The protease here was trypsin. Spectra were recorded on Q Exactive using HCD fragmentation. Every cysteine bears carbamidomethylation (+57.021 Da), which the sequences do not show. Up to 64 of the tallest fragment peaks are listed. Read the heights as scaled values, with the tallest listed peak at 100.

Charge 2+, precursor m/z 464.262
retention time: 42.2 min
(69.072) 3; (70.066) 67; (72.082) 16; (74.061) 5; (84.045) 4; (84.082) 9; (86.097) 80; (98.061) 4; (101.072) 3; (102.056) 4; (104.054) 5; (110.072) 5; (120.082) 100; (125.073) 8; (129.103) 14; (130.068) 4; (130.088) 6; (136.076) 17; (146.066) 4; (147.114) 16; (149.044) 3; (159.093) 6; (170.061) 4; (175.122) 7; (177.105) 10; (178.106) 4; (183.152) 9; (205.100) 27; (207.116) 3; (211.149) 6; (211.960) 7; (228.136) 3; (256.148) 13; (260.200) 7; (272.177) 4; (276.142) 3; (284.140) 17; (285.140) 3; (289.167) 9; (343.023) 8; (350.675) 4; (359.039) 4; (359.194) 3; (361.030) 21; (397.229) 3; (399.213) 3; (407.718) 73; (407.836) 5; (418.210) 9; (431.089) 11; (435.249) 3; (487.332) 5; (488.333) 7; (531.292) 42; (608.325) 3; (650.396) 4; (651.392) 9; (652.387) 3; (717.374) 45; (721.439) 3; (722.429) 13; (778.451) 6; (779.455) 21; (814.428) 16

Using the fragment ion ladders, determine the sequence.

Neutral mass 926.509 Da (precursor m/z 464.262, 2+).

Series: y; read from: C-terminus; start: water plus a proton (19.018):
y1 175.122: +156.104 = R
y2 289.167: +114.045 = N
y3 418.210: +129.043 = E
y4 531.292: +113.082 = L/I
y5 717.374: +186.082 = W
y6 814.428: +97.054 = P
From: last y ion; to: whole peptide (MH+); difference: 113.09 = L/I

Reading the b ions from the N-terminus, with a proton (1.007) as the start:
b2 211.149: +210.142 = a gap (could be L/I + P, in either order)
b3 397.229: +186.080 = W

Peptide matched to the spectrum: IPWLENR, computed mass 926.497 Da. These steps cannot tell L from I.

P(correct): 0.99
Peak labels: imm. L/I = 86.097, y6(2+) = 407.718, imm. P = 70.066, y5 = 717.374, y4 = 531.292, y6 = 814.428, y2 = 289.167, y3 = 418.210, a2 = 183.152, y1 = 175.122, b2 = 211.149, imm. W = 159.093, y5-NH3(2+) = 350.675, imm. E = 102.056, imm. E-H2O = 84.045, y5(2+) = 359.194, b3 = 397.229, y6-NH3(2+) = 399.213